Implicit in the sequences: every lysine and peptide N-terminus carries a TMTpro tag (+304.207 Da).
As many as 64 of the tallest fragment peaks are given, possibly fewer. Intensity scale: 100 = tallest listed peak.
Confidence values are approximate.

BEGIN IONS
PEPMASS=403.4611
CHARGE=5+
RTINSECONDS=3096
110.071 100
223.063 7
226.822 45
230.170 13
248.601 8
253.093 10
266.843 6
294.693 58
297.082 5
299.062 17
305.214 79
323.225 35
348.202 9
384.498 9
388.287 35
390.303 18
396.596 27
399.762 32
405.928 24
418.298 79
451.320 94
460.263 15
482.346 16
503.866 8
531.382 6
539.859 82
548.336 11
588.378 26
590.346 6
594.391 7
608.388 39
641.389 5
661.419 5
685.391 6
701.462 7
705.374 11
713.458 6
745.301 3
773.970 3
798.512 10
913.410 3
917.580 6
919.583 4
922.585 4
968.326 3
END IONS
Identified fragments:
  110.071 Imm-H
  253.093 internal DH
  266.843 y(4)+++
  294.693 y(2)++
  305.214 whole tag
  348.202 internal HPL
  390.303 a(1)
  399.762 y(4)++
  405.928 b(5)+++
  418.298 b(1)
  451.320 y(1)
  482.346 b(3)++
  531.382 b(2)
  539.859 b(4)++
  548.336 internal KD
  588.378 y(2)
  608.388 b(5)++
  661.419 internal LKD
  685.391 internal KDH
  701.462 y(3)
  713.458 b(7)++
  798.512 y(4)
Top candidate: LLKDHPLHK 0.99
PTMs: only the fixed ones
Formula: C75[13C]21H160N18[15N]6O21
Monoisotopic mass: 2012.2717 Da
Intensity explained: 72%
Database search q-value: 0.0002
Protein match: Probable acyl-CoA dehydrogenase (Bd2924, Q6MJ59)
Protein's organism: Bdellovibrio bacteriovorus
Order not fixed by the main ion series: none

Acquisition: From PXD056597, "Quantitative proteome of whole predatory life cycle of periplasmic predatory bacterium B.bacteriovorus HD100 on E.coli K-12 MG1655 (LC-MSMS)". This one is from Bdellovibrio bacteriovorus HD100. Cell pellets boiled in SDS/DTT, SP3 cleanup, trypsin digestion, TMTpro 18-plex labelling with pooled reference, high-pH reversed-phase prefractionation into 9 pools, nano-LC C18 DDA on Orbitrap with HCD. Recorded for this sample: strain: HD100 and K-12 MG1655; material: cell pellet; genotype: wild type; medium: Ca/HEPES buffer. Digest: trypsin. Data acquired on Orbitrap Fusion Lumos.